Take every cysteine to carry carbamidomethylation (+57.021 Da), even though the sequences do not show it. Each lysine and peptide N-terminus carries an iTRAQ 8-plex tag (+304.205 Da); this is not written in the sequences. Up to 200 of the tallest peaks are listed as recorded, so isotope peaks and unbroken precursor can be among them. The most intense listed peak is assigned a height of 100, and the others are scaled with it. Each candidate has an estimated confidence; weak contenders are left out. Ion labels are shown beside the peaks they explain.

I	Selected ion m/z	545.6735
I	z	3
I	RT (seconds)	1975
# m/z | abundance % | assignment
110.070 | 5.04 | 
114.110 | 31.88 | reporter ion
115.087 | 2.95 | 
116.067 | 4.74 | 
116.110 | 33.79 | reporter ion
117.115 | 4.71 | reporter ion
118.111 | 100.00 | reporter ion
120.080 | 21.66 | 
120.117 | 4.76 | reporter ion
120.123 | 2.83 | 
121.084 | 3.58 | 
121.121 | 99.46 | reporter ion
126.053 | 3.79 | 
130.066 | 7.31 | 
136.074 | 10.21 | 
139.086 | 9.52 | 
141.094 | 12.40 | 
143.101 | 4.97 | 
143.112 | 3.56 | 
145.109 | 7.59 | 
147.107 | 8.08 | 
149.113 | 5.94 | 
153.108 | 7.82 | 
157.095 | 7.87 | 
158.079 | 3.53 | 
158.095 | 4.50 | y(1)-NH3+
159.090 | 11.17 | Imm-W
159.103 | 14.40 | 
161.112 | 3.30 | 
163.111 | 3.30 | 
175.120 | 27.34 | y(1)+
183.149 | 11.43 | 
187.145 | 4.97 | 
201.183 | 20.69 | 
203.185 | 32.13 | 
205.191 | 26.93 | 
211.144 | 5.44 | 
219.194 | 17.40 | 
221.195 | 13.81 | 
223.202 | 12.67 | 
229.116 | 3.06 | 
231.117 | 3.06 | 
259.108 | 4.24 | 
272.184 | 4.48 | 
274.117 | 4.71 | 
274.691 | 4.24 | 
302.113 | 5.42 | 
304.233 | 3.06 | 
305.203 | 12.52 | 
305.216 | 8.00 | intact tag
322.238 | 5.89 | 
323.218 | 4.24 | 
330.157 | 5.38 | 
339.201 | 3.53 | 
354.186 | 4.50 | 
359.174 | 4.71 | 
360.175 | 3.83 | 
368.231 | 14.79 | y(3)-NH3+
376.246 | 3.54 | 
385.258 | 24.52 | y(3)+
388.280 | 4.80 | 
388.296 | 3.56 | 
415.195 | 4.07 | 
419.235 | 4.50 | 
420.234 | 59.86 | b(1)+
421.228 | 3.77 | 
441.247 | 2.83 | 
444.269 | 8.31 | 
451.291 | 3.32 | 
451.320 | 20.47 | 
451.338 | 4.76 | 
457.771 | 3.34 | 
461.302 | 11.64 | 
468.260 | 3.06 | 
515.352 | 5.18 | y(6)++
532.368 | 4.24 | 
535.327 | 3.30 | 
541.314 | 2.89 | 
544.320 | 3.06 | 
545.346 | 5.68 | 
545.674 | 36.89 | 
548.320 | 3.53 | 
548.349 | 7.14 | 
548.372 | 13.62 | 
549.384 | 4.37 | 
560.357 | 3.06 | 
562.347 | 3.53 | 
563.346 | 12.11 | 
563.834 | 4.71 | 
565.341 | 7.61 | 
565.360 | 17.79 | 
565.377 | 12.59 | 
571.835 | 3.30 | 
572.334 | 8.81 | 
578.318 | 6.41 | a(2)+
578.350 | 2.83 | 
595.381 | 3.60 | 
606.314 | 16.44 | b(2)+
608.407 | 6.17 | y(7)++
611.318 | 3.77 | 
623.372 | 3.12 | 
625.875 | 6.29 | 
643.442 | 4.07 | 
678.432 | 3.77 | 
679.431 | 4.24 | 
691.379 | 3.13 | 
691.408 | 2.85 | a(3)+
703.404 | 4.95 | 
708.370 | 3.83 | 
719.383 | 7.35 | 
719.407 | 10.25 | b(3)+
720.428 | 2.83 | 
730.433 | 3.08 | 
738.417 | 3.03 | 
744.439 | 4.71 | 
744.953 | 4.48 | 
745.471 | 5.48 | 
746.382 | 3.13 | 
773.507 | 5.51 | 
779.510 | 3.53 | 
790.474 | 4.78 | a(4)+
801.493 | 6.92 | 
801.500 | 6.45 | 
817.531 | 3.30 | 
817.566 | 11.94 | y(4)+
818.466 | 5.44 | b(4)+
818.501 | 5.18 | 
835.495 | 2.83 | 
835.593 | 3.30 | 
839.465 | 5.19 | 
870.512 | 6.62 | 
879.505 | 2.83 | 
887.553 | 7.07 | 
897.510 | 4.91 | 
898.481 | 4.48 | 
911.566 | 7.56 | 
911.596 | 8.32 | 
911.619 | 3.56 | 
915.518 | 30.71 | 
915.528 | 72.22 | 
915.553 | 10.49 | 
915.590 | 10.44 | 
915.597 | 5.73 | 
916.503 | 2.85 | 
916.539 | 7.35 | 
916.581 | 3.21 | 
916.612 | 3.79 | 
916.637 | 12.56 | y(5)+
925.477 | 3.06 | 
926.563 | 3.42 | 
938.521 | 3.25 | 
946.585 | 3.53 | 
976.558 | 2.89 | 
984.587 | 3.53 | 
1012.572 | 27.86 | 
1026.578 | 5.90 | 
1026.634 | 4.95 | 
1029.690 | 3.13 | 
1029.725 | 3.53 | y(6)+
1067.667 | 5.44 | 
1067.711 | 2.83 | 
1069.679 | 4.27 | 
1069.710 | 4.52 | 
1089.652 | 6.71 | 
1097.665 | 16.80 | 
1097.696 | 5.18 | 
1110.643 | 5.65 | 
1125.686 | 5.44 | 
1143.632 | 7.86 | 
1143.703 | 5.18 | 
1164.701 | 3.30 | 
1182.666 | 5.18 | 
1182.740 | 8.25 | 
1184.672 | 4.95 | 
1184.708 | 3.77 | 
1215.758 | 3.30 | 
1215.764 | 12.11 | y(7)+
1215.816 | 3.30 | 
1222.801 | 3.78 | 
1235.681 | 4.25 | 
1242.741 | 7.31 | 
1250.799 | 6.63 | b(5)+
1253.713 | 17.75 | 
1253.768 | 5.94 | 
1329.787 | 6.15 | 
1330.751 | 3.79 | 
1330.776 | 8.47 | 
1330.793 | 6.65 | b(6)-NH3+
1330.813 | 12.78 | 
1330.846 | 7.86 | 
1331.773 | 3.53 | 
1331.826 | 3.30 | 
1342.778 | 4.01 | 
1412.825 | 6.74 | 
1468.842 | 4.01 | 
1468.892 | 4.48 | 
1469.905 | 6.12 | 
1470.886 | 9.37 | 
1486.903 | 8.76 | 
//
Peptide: DWLVKPIR
ID confidence: 99%
Could also be: n/a
PTMs: only the fixed ones | Formula: C63[13C]14H127N19[15N]2O17 | Precursor error: -8.7 ppm | Protein's organism: Felis catus | Observed mass: 1633.999 Da

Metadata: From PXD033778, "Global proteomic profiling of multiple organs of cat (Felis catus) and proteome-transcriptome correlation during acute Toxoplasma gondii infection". This one is from Felis catus. Experimental condition: time: 7 days post-infection. Proteins were proteolysed with trypsin. These spectra were measured on TripleTOF 5600.